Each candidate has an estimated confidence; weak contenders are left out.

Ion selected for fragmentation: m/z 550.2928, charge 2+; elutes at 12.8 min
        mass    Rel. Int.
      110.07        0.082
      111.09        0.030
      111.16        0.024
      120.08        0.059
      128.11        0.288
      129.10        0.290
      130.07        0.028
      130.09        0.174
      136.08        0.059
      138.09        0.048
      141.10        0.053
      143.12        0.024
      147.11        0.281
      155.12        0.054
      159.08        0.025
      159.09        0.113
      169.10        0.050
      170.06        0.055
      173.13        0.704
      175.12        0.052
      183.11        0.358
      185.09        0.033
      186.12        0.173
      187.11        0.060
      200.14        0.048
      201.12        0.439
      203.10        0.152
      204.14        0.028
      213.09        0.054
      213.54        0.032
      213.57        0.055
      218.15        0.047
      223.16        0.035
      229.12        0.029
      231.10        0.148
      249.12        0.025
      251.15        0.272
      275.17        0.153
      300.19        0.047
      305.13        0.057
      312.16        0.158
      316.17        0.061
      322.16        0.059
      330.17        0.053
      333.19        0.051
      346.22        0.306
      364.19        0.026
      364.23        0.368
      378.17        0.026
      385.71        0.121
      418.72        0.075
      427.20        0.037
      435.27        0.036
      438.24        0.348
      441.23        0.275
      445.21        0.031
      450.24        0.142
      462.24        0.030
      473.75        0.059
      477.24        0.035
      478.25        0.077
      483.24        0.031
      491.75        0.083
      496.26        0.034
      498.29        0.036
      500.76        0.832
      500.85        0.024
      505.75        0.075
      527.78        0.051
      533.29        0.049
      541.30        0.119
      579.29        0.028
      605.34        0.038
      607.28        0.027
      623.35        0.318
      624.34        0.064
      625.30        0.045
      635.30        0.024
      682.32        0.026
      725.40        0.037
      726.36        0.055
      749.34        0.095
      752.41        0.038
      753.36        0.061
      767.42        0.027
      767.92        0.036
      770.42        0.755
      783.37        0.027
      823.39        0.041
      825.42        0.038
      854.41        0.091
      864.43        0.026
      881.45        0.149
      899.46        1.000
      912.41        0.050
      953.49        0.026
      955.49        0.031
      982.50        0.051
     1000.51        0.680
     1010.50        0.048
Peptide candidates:
- VTEFK[Carbamidomethyl]YGAK: 75%
Measured neutral mass: 1098.571 Da
Peak annotations:
899.46,y7
500.76,y8^2
770.42,y6
173.13,a2
1000.51,y8
201.12,b2
183.11,b2-18
438.24,y4
623.35,y5
129.10,y1-18
147.11,y1
441.23,y7-18^2
130.09,y1-17
312.16,b3-18
275.17,y3
203.10,int(TE-28)
881.45,y7-18
231.10,int(TE)
450.24,y7^2
385.71,y6^2
491.75,y8-18^2
120.08,immonium F
136.08,immonium Y
213.09,int(TE-18)
330.17,b3
982.50,y8-18
333.19,int(FK[Carbamidomethyl])
200.14,y2-18
218.15,y2
625.30,int(EFK[Carbamidomethyl]Y)
825.42,b6
477.24,b4
496.26,int(FK[Carbamidomethyl]Y)
462.24,int(EFK[Carbamidomethyl])
864.43,b7-18
378.17,int(TEF)

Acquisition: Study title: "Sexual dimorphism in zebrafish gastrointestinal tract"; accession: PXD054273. The sample analysed here came from Danio rerio. Digested with trypsin. Recorded with HCD fragmentation (instrument: Q Exactive HF).